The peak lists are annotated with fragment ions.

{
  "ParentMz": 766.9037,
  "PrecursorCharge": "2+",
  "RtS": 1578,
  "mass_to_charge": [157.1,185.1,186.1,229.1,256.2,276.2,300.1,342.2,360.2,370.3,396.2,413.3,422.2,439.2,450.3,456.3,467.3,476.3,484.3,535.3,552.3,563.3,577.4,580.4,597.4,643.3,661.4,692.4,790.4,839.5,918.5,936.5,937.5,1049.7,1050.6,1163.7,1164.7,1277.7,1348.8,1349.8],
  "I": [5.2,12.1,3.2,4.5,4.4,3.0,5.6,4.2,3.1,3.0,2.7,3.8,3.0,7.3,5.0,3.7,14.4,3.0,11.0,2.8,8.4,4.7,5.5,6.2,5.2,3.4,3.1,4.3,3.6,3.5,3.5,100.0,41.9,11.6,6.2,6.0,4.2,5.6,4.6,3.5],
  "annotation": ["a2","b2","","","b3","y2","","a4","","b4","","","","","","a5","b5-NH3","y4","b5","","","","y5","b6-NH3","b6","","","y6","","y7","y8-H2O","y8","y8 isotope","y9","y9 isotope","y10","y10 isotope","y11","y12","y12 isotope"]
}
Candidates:
  IAANNLPFDTTVEK (secure)
Modified residues: none
Formula: C68H109N17O23
Monoisotopic mass: 1531.7882 Da
Precursor error: +3.0 ppm
Explained intensity: 81%
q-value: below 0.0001
From protein: Signal-transduction protein with CBS domains (Nmar_0568, A9A251)
Taxon: Nitrosopumilus maritimus
Residues whose order the peaks leave open: I1-A2, T11-V12, E13-K14

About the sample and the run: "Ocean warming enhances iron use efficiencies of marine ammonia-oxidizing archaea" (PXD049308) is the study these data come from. Organism of origin: Nitrosopumilus maritimus SCM1. Conditions of this sample: strain: SCM1; material: whole cells; medium: trace metal clean medium with 1 mM ammonia. Cleaved with trypsin. Instrument of acquisition: Orbitrap Fusion. Expect fragment mass errors of up to 0.5 m/z.